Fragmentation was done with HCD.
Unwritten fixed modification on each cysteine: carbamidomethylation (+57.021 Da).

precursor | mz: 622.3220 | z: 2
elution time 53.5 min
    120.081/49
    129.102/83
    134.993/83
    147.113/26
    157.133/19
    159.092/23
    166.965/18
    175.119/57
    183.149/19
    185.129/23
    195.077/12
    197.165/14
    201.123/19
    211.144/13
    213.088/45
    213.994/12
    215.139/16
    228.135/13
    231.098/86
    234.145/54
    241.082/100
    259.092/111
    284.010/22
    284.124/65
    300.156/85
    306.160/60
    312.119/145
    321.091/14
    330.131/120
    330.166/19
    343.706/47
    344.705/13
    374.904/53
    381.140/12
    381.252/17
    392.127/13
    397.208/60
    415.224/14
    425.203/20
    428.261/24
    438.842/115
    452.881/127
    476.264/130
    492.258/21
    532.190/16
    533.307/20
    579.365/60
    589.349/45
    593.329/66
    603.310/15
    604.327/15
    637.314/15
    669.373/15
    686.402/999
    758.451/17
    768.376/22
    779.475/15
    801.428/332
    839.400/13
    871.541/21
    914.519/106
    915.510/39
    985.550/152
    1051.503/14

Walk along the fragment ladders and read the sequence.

In neutral form, the 2+ precursor at m/z 622.3220 has a mass of 1242.629 Da.

Here is the y series, read from the C-terminus and starting from water plus a proton (19.018):
y1 175.119: +156.101 = R
y2 306.160: +131.041 = M
y4 476.264: +170.104 = maybe A + V, or G + L/I; order not shown
y5 589.349: +113.085 = L/I
y6 686.402: +97.053 = P
y7 801.428: +115.026 = D
y8 914.519: +113.091 = L/I
y9 985.550: +71.031 = A
Subtract the last y ion from the whole peptide (MH+): 258.09 = maybe E + E

Start at 1.007 (a proton) and follow the b series from the N-terminus:
b2 259.092: +258.085 = maybe E + E
b3 330.131: +71.039 = A
b? 768.376: +438.245 = a gap, left open

So far the sequence reads (258.085 Da)ALDPL(170.104 Da)MR, with masses in place of the unread parts. Any L could be I.

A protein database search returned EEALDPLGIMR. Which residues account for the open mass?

258.085 = EE (calculated 258.085)
170.104 = GI (calculated 170.106)
Calculated mass 1242.628 Da; observed 1242.629 Da.

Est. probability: 99%
Marked peaks:
175.119: y(1)
306.160: y(2)
476.264: y(4)
589.349: y(5)
686.402: y(6)
343.706: y(6)++
801.428: y(7)
914.519: y(8)
985.550: y(9)
259.092: b(2)
330.131: b(3)
768.376: b(7)
669.373: y(6)-NH3
241.082: b(2)-H2O
312.119: b(3)-H2O
425.203: b(4)-H2O
1051.503: b(10)-H2O
231.098: a(2)
157.133: internal AL-CO
183.149: internal PL-CO
185.129: internal AL
211.144: internal PL
213.088: internal DP
300.156: internal ALD
381.252: internal PLGI
397.208: internal ALDP